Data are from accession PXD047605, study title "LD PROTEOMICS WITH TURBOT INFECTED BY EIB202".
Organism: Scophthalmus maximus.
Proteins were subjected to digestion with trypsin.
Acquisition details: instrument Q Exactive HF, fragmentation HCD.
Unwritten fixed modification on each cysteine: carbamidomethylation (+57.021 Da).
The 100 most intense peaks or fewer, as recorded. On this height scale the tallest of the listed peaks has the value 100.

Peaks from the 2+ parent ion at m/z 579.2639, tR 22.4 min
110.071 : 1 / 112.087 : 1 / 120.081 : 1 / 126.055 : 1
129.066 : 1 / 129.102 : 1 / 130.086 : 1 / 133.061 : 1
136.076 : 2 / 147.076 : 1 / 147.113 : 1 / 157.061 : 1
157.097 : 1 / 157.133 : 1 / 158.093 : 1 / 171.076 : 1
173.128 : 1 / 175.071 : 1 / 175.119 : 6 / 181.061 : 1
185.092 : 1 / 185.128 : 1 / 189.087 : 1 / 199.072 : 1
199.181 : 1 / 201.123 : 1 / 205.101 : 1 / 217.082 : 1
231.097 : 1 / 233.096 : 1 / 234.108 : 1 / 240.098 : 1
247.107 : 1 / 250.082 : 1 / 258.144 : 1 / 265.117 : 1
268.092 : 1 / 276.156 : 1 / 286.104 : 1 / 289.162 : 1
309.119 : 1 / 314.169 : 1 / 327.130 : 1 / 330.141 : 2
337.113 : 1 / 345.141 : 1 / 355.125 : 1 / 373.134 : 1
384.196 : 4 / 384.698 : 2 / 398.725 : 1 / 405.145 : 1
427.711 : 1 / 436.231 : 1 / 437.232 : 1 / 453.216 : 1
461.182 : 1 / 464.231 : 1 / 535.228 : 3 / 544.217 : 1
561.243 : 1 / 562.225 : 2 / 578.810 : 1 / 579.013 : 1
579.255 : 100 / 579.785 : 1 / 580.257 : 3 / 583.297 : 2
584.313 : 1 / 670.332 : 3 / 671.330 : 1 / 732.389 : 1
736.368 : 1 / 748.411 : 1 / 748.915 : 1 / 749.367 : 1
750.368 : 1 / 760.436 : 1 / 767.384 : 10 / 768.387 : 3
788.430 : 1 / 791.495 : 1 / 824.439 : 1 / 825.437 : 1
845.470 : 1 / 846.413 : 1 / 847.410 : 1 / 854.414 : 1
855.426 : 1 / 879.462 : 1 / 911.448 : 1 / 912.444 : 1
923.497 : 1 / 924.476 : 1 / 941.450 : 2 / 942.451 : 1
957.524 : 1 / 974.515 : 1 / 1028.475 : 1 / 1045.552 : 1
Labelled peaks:
175.119,y(1)+ +R
289.162,y(2)+ +N
436.231,y(3)+ +F
583.297,y(4)+ +F
670.332,y(5)+ +S
767.384,y(6)+ +P
384.196,y(6)++
854.414,y(7)+ +S
427.711,y(7)++
941.450,y(8)+ +S
1028.475,y(9)+ +S
217.082,b(2)+ +ES
158.093,y(1)-NH3+
749.367,y(6)-H2O+
199.072,b(2)-H2O+
286.104,b(3)-H2O+
373.134,b(4)-H2O+
189.087,a(2)+
147.076,SS-CO internal
157.061,SS-H2O internal
157.097,SP-CO internal
175.071,SS internal
185.092,SP internal
112.087,immonium R-NH3
120.081,immonium F
384.698,y(6)++ isotope
437.232,y(3)+ isotope
671.330,y(5)+ isotope
768.387,y(6)+ isotope
942.451,y(8)+ isotope
Likeliest peptide: ESSSPSFFNR, probability 0.99
Elemental formula: C50H72N14O18
Theoretical neutral mass: 1156.5149 Da
Intensity explained: 25%
Precursor neutral mass: 1156.513 Da
Order not shown by the fragments: none